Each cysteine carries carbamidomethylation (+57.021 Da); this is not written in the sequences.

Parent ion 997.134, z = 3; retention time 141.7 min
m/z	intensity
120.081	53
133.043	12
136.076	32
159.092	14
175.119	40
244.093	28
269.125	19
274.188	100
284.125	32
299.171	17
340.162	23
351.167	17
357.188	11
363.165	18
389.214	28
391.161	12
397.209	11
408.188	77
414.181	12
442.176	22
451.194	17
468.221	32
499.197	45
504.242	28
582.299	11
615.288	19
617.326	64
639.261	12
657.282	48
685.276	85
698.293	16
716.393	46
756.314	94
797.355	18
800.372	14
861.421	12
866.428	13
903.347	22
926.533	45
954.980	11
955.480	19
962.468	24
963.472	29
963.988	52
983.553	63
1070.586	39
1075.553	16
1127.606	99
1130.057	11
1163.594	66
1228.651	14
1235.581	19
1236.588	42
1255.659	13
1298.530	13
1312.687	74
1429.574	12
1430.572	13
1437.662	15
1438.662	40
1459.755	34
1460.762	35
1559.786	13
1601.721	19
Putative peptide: Q[Deamidated]LGCGWAMSAPGNAQFGQGSGPIVLDDVR
Confidence: 0.70
Not ruled out: QLGCGWAMSAPGNAQFGQGSGPIVLDDVR with an M+1 precursor (0.25)
Either deamidation, or the instrument picked a heavier isotope.
Source protein: Scavenger receptor cysteine-rich domain-containing protein DMBT1 (DMBT1, Q9UGM3); Protein's organism: Homo sapiens; Neutral mass: 2988.380 Da
Ions assigned under the best match:
120.081	53	immonium F
133.043	12	immonium C(cam)
136.076	32	?
159.092	14	immonium W
175.119	40	y1
244.093	28	?
269.125	19	PGN internal
274.188	100	y2
284.125	32	?
299.171	17	?
340.162	23	APGN internal
351.167	17	?
357.188	11	?
363.165	18	?
389.214	28	y3
391.161	12	?
397.209	11	?
408.188	77	?
414.181	12	?
442.176	22	b4-H2O
451.194	17	?
468.221	32	PGNAQ internal
499.197	45	b5-H2O
504.242	28	y4
582.299	11	?
615.288	19	PGNAQF internal
617.326	64	y5
639.261	12	?
657.282	48	?
685.276	85	b6-H2O
698.293	16	?
716.393	46	y6
756.314	94	b7-H2O
797.355	18	?
800.372	14	?
861.421	12	?
866.428	13	?
903.347	22	?
926.533	45	y8
954.980	11	y19-H2O²⁺
955.480	19	y19-NH3²⁺
962.468	24	?
963.472	29	?
963.988	52	y19²⁺
983.553	63	y9
1070.586	39	y10
1075.553	16	?
1127.606	99	y11
1130.057	11	?
1163.594	66	?
1228.651	14	?
1235.581	19	?
1236.588	42	?
1255.659	13	y12
1298.530	13	?
1312.687	74	y13
1429.574	12	?
1430.572	13	?
1437.662	15	?
1438.662	40	?
1459.755	34	y14
1460.762	35	y14 M+1
1559.786	13	?
1601.721	19	?

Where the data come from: Species: Homo sapiens. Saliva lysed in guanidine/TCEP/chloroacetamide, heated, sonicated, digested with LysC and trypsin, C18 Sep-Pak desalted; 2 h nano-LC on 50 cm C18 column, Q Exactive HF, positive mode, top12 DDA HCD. The sample: material: stimulated saliva; extract: LysC and trypsin digest; method: nano-LC C18 reversed phase, Q Exactive HF, top12 DDA HCD. Digestion protease: trypsin. The spectra were recorded with HCD fragmentation.